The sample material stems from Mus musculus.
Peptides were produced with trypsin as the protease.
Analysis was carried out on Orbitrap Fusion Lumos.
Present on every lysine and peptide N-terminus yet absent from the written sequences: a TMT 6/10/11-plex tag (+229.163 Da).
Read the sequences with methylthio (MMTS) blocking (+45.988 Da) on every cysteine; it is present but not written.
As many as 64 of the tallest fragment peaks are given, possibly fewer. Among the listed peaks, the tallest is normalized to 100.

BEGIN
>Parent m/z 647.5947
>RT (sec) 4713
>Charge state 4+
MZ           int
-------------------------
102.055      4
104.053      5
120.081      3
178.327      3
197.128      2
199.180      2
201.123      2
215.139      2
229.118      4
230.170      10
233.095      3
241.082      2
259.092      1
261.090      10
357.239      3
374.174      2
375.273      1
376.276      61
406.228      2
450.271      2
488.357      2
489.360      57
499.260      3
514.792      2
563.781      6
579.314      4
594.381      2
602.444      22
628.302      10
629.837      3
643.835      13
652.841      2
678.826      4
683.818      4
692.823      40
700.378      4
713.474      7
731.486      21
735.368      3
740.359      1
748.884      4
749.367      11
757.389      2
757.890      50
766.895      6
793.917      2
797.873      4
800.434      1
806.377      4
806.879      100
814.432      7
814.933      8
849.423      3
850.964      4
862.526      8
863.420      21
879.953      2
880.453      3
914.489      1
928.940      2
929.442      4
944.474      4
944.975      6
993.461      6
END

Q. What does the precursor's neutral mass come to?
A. 2586.350 Da, which is the difference m/z − 1.00728 multiplied by 4.

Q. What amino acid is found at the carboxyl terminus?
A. That is lysine (K).

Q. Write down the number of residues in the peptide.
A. Length: 16 residues.

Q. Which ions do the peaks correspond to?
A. 376.276: y_1, 489.360: y_2, 602.444: y_3, 731.486: y_4, 862.526: y_5, 406.228: b_3(2+), 499.260: b_5(2+), 563.781: b_6(2+), 628.302: b_7(2+), 692.823: b_8(2+), 749.367: b_9(2+), 806.879: b_10(2+), 863.420: b_11(2+), 928.940: b_12(2+), 993.461: b_13(2+), 880.453: y_13-NH3(2+), 713.474: b_3-H3PO4, 357.239: b_3-H3PO4(2+), 450.271: b_5-H3PO4(2+), 514.792: b_6-H3PO4(2+), 579.314: b_7-H3PO4(2+), 643.835: b_8-H3PO4(2+), 683.818: b_8-H2O(2+), 700.378: b_9-H3PO4(2+), 740.359: b_9-H2O(2+), 757.890: b_10-H3PO4(2+), 797.873: b_10-H2O(2+), 814.432: b_11-H3PO4(2+), 879.953: b_12-H3PO4(2+), 944.474: b_13-H3PO4(2+), 201.123: ID-CO internal, 229.118: ID internal, 233.095: ME-CO internal, 241.082: EE-H2O internal, 259.092: EE internal, 261.090: ME internal, 374.174: IME internal, 102.055: imm(E), 104.053: imm(M), 230.170: intact tag, 814.933: b_11-H3PO4(2+) 13C, 929.442: b_12(2+) 13C, 944.975: b_13-H3PO4(2+) 13C

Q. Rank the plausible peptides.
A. KGS[Phospho]GEEEEIDIMELLK
Confidence in the match: near certain
Other possibilities: none close